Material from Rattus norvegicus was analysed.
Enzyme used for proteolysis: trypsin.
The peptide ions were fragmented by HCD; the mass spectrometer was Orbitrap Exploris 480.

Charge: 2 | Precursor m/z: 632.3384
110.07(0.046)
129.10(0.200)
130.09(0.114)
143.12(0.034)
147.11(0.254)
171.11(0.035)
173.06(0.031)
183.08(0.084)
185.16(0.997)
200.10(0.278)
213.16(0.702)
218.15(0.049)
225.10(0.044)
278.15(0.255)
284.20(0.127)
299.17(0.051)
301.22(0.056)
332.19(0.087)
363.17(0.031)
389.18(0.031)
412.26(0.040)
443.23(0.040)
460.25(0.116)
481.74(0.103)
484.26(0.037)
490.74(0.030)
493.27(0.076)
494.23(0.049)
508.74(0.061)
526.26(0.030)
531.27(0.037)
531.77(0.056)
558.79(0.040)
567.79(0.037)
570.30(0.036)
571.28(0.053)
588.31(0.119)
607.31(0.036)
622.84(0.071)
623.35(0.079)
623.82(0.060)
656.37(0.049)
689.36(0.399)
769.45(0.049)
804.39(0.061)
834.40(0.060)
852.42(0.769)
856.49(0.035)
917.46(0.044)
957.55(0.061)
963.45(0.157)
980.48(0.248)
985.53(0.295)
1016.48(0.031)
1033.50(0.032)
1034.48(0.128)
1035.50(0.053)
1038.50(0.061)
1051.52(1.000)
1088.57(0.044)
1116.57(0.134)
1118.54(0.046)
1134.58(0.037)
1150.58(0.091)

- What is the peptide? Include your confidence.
  1. IVAQYTQQNAK, firm

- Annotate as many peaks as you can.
  y1-H2O = 129.10; y1-NH3 = 130.09; internal VA-CO = 143.12; y1 = 147.11; internal VA = 171.11; a2 = 185.16; internal AQ = 200.10; b2 = 213.16; y2 = 218.15; b3 = 284.20; internal VAQ = 299.17; y3 = 332.19; internal AQY = 363.17; b4 = 412.26; y4-NH3 = 443.23; y4 = 460.25; y8-H2O 2+ = 481.74; y8 2+ = 490.74; y9 2+ = 526.26; y5-NH3 = 571.28; y5 = 588.31; precursor-NH3 2+ = 623.82; y6 = 689.36; y7 = 852.42; y8-NH3 = 963.45; y8 = 980.48; y9-H2O = 1033.50; y9-NH3 = 1034.48; y9 = 1051.52; y10 = 1150.58

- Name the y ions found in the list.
  y1, y2, y3, y4, y5, y6, y7, y8, y9 and y10.

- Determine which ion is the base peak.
  The peak at m/z 1051.52 belongs to y9, i.e. the last 9 residues (AQYTQQNAK), charge 1+.

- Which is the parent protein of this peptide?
  SKI3 subunit of superkiller complex (Skic3, D3ZL50), residues 1201 to 1211.